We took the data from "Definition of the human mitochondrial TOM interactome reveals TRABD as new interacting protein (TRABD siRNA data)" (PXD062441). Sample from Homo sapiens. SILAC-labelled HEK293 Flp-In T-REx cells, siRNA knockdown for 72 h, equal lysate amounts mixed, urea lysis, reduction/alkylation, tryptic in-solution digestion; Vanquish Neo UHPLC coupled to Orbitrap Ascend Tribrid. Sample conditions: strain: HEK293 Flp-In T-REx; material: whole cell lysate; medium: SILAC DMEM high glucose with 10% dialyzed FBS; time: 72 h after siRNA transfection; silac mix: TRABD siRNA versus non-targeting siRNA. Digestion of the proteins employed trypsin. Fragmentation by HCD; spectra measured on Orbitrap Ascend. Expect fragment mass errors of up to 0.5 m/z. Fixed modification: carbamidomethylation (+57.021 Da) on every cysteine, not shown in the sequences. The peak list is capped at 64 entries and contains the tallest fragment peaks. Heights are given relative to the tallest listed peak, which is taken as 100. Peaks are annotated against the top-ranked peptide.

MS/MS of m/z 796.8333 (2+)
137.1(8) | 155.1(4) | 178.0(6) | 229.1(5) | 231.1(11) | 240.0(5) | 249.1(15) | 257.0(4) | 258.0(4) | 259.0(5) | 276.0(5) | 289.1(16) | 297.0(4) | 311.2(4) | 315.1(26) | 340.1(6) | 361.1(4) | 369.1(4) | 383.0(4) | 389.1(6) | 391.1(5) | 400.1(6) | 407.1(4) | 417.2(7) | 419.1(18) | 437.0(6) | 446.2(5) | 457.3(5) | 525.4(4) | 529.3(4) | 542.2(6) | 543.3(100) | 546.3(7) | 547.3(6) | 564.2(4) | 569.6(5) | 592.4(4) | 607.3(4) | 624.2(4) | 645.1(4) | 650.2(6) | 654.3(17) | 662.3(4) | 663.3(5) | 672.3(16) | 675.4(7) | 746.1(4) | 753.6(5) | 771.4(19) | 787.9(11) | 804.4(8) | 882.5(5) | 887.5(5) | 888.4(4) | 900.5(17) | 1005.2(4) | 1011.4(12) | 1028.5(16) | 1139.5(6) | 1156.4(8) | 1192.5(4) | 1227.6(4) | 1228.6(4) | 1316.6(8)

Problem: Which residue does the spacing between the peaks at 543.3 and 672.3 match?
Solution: Taking the difference yields 129.0, in agreement with glutamate (E), residue mass 129.0.

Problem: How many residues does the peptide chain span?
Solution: A total of 12 residues.

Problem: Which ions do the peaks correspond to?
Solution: 155.1 y1, 315.1 y2, 446.2 y3, 543.3 y4, 672.3 y5, 771.4 y6, 900.5 y7, 1028.5 y8, 1316.6 y10, 137.1 y1-18, 654.3 y5-18, 882.5 y7-18, 1011.4 y8-17, 1139.5 y9-17, 259.0 b2-18, 419.1 b3-18, 675.4 b5-18, 804.4 b6-18, 249.1 a2, 787.9 precursor-18(2+)

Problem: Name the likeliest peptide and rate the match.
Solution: EFCQQEVEPMCK(+8.01)
Conf.: 99%

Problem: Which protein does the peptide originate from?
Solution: Ubiquitin thioesterase OTUB1 (OTUB1, Q96FW1), residues 202 to 213.

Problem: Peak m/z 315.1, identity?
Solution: The annotation at m/z 315.1 is y2, which stands for the last 2 residues (CK), charge 1+.